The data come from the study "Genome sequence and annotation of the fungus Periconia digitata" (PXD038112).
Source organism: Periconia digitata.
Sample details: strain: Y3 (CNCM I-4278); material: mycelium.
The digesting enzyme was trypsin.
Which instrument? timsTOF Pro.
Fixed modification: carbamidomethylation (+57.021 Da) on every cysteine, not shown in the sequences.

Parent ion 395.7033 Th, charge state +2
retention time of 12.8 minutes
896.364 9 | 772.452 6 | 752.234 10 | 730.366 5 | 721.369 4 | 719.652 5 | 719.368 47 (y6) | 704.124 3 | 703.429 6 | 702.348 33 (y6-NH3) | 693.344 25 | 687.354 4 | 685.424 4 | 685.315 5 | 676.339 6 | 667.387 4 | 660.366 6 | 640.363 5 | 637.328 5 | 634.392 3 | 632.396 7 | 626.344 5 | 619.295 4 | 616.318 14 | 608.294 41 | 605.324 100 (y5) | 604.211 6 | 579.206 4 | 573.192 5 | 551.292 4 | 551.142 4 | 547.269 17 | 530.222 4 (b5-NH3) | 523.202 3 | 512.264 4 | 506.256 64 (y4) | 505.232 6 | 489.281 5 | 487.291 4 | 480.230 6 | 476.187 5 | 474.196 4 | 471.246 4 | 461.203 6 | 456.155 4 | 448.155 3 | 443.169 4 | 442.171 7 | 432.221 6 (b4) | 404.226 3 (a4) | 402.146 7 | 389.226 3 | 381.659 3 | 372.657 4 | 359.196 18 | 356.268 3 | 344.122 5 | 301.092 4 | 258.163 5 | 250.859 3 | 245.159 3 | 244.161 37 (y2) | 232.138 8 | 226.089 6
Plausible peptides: {"ANVFDPK": "99%"}
Monoisotopic mass: 789.4021 Da; Precursor mass error: -12.7 ppm; Bond coverage: 5 of 6; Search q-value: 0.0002; Protein match: Malate dehydrogenase (PDIGIT_LOCUS6296, A0A9W4XIV3); Neutral mass: 789.392 Da